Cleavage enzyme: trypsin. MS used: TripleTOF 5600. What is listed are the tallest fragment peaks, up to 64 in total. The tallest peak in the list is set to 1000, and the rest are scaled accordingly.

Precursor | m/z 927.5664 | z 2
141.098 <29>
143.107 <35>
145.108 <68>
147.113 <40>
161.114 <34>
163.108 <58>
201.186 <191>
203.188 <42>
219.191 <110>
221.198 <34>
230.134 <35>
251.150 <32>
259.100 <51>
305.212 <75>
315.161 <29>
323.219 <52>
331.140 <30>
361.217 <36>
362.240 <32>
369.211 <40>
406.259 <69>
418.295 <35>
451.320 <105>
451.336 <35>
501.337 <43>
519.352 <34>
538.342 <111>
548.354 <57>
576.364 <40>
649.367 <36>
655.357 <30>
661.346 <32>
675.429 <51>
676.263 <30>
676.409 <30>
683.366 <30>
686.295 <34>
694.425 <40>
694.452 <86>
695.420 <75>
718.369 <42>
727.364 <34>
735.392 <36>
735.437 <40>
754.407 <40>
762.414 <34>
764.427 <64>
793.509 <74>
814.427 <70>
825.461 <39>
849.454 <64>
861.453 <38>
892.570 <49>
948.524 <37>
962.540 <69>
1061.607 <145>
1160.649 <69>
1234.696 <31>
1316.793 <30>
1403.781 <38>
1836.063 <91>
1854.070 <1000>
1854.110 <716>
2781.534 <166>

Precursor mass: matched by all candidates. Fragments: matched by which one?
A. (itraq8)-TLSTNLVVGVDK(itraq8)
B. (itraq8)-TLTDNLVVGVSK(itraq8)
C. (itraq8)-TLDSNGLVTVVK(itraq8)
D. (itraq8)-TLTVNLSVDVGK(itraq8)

Answer B: (itraq8)-TLTDNLVVGVSK(itraq8).

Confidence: 0.99
Fragment ions:
- y1, 451.320
- y2, 538.342
- y4, 694.452
- y5, 793.509
- y6, 892.570
- b1, 406.259
- b2, 519.352
- b5, 849.454
- b6, 962.540
- b7, 1061.607
- b10, 1316.793
- b11, 1403.781
- b2-18, 501.337
- parent, 1854.110
- whole tag, 305.212